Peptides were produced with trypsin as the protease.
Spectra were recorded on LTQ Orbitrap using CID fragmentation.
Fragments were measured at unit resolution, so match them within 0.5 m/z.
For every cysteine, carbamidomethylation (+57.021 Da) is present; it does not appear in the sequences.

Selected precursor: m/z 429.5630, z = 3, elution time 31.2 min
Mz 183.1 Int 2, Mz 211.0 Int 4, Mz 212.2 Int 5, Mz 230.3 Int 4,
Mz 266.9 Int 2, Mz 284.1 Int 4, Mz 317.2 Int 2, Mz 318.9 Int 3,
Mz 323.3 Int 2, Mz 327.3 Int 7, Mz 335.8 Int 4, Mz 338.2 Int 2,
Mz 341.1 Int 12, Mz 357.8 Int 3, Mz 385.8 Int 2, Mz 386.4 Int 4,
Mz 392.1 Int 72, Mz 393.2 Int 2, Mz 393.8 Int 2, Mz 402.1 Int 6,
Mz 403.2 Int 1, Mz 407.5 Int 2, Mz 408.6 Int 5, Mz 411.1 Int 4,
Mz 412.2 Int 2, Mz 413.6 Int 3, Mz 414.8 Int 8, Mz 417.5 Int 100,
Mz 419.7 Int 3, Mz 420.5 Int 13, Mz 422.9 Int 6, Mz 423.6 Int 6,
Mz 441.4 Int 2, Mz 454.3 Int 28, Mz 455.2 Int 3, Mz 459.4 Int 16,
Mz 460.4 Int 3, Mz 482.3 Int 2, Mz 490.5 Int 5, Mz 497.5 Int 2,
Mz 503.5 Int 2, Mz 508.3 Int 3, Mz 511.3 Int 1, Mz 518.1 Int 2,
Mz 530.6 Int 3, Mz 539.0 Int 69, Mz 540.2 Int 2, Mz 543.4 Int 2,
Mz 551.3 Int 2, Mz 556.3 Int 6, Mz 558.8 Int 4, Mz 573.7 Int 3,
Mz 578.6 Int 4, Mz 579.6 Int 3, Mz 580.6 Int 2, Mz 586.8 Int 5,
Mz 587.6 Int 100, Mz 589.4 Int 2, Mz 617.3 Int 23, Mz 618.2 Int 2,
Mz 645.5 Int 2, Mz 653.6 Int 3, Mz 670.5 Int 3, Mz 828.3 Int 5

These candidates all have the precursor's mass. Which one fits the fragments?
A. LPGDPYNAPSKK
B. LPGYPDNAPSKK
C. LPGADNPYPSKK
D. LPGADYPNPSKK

It's D: LPGADYPNPSKK.

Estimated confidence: high
Peak assignments:
335.8 → y6^2
392.1 → y11^3
417.5 → y7^2
454.3 → b5
455.2 → b5 13C
459.4 → y4
460.4 → y4 13C
539.0 → y10^2
587.6 → y11^2
617.3 → b6
618.2 → b6 13C
670.5 → y6
828.3 → b8